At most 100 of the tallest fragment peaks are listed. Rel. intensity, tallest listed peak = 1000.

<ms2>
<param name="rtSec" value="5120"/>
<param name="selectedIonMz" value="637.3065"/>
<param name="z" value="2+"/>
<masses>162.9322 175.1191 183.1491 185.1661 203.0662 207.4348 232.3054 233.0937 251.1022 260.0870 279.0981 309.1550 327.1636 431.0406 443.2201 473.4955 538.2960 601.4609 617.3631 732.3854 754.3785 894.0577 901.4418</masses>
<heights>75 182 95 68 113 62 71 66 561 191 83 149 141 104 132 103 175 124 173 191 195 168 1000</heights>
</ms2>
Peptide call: SDGIFTDIYSR
Estimated probability: 0.99
Alternatives: none
Chemical formula: C56H84N14O20 | Calculated monoisotopic mass: 1272.5986 Da | Backbone bonds with an ion: 7 of 10 | Cleavage: one end was not made by the enzyme | Order not shown by the fragments: S1-D2, I8-S10
Peak annotations:
175.12 y1
538.30 y4
327.16 y5++
754.38 y6
901.44 y7
203.07 b2
260.09 b3
233.09 internal-YS-H2O
251.10 internal-YS

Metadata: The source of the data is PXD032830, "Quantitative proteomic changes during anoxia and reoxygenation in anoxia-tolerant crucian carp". The study asks how the proteome of the anoxia-tolerant crucian carp responds to anoxia and reoxygenation. Brain, heart and liver from fish kept in normoxia, five days of anoxia, or five days of anoxia plus one day of reoxygenation (six fish per group) were analysed by label-free proteomics. Experimental condition: organism: Carassius carassius. The proteins underwent trypsin digestion. The instrument used was Q Exactive.